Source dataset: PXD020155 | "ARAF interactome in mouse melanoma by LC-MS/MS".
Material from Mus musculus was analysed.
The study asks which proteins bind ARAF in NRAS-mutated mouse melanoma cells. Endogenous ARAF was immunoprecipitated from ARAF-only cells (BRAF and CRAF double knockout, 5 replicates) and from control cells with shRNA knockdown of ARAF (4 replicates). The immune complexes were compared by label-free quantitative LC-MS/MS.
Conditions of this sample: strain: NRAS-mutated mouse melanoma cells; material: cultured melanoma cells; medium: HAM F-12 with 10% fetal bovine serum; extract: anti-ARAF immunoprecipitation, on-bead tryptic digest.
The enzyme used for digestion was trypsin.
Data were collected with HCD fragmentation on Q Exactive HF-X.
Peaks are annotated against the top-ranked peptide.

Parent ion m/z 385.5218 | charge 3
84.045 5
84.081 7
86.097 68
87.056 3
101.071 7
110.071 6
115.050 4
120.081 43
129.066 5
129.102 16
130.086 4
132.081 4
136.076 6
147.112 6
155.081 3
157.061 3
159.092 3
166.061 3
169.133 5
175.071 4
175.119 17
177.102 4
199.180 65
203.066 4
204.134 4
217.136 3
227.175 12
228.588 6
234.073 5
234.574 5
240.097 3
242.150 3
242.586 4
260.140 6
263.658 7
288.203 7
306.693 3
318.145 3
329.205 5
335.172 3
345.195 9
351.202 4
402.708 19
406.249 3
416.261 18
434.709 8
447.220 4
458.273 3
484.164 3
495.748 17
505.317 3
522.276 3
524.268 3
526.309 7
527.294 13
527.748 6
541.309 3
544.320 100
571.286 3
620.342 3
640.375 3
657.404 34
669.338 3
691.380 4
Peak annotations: 84.081 = imm K-NH3; 87.056 = a_2; 115.050 = b_2; 120.081 = imm F; 129.102 = y_1-H2O; 130.086 = y_1-NH3; 147.112 = y_1; 406.249 = y_3; 447.220 = y_8++; 505.317 = y_4; 620.342 = y_5; 691.380 = y_6
Proposed peptides:
- GGFSDADVKMK [0.90]
PTMs: none; Precursor mass error: -0.2 ppm; Explained intensity: 15%; Organism: Mus musculus; Observed mass: 1153.544 Da